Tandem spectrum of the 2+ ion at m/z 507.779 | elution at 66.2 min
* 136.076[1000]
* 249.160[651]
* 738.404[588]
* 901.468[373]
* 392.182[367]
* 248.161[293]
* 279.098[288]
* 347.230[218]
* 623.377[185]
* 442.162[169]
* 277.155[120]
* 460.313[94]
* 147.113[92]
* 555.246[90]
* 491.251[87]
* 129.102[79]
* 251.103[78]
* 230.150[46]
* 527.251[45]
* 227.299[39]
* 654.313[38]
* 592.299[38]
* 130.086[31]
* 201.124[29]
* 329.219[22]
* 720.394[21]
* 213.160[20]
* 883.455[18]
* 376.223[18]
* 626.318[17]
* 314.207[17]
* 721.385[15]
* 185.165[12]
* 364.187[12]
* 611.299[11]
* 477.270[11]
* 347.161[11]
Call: LYDYLVTK - very high, 99%
PTMs: none; Molecular formula: C49H75N9O14; Share of listed intensity explained: 97%; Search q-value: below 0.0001; Residues whose order the peaks leave open: none
Peak identities: 136.076 = immonium Y, 249.160 = a2, 738.404 = y6, 901.468 = y7, 392.182 = b3, 248.161 = y2, 279.098 = int YD, 347.230 = y3, 623.377 = y5, 442.162 = int YDY, 277.155 = b2, 460.313 = y4, 147.113 = y1, 555.246 = b4, 491.251 = int DYLV, 129.102 = y1-H2O, 251.103 = int YD-CO, 230.150 = y2-H2O, 527.251 = a4, 130.086 = y1-NH3, 201.124 = int VT, 329.219 = y3-H2O, 720.394 = y6-H2O, 213.160 = int LV, 883.455 = y7-H2O, 376.223 = int YLV, 314.207 = int LVT, 185.165 = int LV-CO, 364.187 = a3, 477.270 = int YLVT

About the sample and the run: The sample was obtained from Arabidopsis thaliana. Conditions of this sample: strain: Col-0; material: seedlings, 7-day-old; extract: streptavidin pull-down of biotinylated proteins, on-bead trypsin digest. The digestion used trypsin. Tandem mass spectra were obtained on Orbitrap Exploris 480 by means of HCD fragmentation.